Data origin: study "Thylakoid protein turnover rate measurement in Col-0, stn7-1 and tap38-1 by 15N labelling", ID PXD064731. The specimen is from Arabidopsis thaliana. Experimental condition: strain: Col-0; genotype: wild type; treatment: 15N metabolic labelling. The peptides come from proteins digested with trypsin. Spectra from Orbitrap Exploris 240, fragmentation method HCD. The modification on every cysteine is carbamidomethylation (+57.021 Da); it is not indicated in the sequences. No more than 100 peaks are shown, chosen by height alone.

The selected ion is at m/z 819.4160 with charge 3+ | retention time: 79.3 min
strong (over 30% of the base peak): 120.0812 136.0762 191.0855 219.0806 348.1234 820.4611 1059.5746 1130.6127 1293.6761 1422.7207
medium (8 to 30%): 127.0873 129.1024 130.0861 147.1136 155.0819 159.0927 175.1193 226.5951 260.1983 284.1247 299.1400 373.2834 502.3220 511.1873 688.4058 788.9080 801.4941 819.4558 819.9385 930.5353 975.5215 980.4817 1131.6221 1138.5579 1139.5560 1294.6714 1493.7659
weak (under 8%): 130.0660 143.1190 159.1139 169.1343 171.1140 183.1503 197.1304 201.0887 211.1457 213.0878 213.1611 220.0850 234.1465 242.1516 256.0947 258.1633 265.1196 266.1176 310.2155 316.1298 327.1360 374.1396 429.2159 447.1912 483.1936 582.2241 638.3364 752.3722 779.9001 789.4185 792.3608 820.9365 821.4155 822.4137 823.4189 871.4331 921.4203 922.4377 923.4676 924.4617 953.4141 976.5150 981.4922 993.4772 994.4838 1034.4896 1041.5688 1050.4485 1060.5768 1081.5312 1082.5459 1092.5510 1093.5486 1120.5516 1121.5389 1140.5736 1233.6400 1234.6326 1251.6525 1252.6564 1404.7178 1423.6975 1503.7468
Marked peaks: [(175.1193, "y1 +R"), (923.4676, "y8"), (980.4817, "y9 +G"), (1081.5312, "y10 +T"), (1138.5579, "y11 +G"), (1251.6525, "y12 +L"), (327.1360, "b2 +YY"), (922.4377, "b8"), (993.4772, "b9 +A"), (1092.5510, "b10 +V"), (1120.5516, "y11-18"), (1121.5389, "y11-17"), (1233.6400, "y12-18"), (1234.6326, "y12-17"), (299.1400, "a2"), (136.0762, "Y immonium"), (981.4922, "y9 isotope"), (994.4838, "b9 isotope"), (1093.5486, "b10 isotope"), (1139.5560, "y11 isotope"), (1252.6564, "y12 isotope")]
Leading candidate: YYNPDVVAAVILGTGTNAAYVER, good, 90%
Mods: none; Chemical formula: C111H170N28O35; Precursor error: -5.0 ppm; Bond coverage: 10 of 22; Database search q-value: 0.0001; Protein's organism: Arabidopsis thaliana; Measured neutral mass: 2455.226 Da; Order taken from the database: N3-A8, T16-E22